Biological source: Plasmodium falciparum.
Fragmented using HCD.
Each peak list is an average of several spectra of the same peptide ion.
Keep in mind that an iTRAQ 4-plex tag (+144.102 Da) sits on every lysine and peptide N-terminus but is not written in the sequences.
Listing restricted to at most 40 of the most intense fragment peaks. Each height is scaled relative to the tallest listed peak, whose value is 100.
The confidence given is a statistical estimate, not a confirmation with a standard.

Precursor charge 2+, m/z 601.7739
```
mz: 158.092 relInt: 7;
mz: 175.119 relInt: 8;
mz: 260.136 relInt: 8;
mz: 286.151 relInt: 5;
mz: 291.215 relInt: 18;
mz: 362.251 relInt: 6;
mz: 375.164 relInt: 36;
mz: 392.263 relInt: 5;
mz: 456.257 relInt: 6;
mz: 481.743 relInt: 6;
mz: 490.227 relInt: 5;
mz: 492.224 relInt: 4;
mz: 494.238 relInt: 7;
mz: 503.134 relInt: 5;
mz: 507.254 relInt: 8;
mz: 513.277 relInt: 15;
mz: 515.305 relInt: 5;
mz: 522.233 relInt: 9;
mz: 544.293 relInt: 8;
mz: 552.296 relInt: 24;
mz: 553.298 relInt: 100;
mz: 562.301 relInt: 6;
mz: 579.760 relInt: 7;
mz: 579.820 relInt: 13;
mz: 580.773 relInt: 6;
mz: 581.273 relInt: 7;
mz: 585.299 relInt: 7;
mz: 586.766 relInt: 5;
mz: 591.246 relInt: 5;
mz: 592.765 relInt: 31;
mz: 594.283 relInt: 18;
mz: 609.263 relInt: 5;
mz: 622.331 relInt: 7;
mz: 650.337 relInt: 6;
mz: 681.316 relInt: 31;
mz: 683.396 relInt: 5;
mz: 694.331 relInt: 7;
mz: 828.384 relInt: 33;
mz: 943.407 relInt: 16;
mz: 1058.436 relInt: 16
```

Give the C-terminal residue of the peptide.
Residue: arginine (R).

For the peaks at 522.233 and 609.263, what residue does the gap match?
gap=87.030; residue=serine (S); residue mass=87.032

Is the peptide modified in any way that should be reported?
None to report.

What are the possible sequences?
DDFSSGTSSR, 99%

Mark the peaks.
  175.119 y1
  507.254 y5
  594.283 y6
  681.316 y7
  828.384 y8
  943.407 y9
  260.136 b1
  375.164 b2
  522.233 b3
  609.263 b4
  158.092 y1-17
  490.227 y5-17
  494.238 a3
  581.273 a4
  592.765 parent-18(2+)

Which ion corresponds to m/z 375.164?
mz=375.164; ion=b2; description=the first 2 residues (DD), charge 1+